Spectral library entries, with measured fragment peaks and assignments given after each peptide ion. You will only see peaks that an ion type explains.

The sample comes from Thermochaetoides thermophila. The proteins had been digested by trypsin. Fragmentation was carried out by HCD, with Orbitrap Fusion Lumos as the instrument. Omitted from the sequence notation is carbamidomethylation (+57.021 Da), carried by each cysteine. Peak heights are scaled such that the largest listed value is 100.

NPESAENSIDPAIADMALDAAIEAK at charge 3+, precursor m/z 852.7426
1057.442/100 [b10]
1218.603/78 [y12]
201.123/68 [y2-NH3]
830.462/67 [y8]
717.378/63 [y7]
1147.565/60 [y11]
901.498/52 [y9]
1225.534/52 [b12]
468.245/36 [int PAIAD]
829.331/33 [b8]
347.192/29 [y3]
1032.537/27 [y10]
329.181/27 [y3-H2O]
602.353/27 [y6]
315.167/26 [int NSI]
284.124/25 [int DPA]
218.149/23 [y2]
628.258/23 [b6]
Confidence: 0.99

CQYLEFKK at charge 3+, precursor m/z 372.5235
289.097/100 [b2]
452.160/73 [b3]
551.319/48 [y4]
422.276/46 [y3]
275.208/42 [y2]
533.308/38 [y4-H2O]
276.171/36 [int FK]
211.642/28 [y3++]
249.160/23 [int YL-CO]
664.402/23 [y5]
469.754/19 [y7-NH3++]
272.070/19 [b2-NH3]
435.133/15 [b3-NH3]
267.158/15 [y4-H2O++]
243.134/13 [int LE]
434.149/13 [b3-H2O]
271.086/13 [b2-H2O]
405.213/12 [int QYL]
332.705/12 [y5++]
257.197/11 [y2-H2O]
424.165/9 [a3]
258.181/9 [y2-NH3]
277.155/8 [int YL]
215.139/7 [int LE-CO]
Confidence: 0.99